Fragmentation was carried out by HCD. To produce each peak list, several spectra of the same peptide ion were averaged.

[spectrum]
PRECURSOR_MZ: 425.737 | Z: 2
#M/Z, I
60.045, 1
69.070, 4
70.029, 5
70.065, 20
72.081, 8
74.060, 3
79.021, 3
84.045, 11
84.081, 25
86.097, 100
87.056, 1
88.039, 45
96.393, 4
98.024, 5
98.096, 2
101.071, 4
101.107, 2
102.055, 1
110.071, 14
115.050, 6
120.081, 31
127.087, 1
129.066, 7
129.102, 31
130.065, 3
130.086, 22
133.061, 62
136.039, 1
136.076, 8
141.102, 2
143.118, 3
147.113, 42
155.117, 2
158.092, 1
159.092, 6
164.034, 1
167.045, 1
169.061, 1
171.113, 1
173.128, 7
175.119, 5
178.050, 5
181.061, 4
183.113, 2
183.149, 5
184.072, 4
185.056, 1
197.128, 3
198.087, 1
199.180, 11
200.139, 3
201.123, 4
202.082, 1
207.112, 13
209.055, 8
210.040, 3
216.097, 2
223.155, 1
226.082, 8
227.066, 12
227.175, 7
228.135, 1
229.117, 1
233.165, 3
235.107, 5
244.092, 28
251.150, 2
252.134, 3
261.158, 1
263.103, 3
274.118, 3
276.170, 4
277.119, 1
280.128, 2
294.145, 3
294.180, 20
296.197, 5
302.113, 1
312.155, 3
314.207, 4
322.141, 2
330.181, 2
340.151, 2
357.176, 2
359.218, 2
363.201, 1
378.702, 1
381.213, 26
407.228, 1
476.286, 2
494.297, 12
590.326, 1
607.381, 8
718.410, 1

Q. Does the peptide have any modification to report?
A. None.

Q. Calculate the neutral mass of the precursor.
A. 849.459 Da, found by subtracting 1.00728 from the m/z and multiplying the difference by 2.

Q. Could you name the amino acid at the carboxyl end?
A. Lysine [K].

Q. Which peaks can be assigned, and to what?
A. {"y1 +K": 147.113, "y2 +F": 294.180, "y3 +S": 381.213, "y4 +L": 494.297, "y5 +L": 607.381, "b2 +DQ": 244.092, "b3 +L": 357.176, "y1-H2O": 129.102, "y1-NH3": 130.086, "y2-H2O": 276.170, "y3-H2O": 363.201, "y4-H2O": 476.286, "y6-NH3": 718.410, "y6-H2O²⁺": 359.218, "b2-H2O": 226.082, "b2-NH3": 227.066, "b3-NH3": 340.151, "a1": 88.039, "a2": 216.097, "internal LS-CO": 173.128, "internal LS-H2O": 183.113, "internal LL-CO": 199.180, "internal LS": 201.123, "internal SF-CO": 207.112, "internal LL": 227.175, "internal SF": 235.107, "internal LLS-H2O": 296.197, "internal LLS": 314.207, "imm S": 60.045, "imm Q-NH3": 84.045, "imm K-NH3": 84.081, "imm L/I": 86.097, "imm Q": 101.071, "imm K": 101.107, "imm F": 120.081}

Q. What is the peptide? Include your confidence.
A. DQLLSFK
Confidence in the match: confident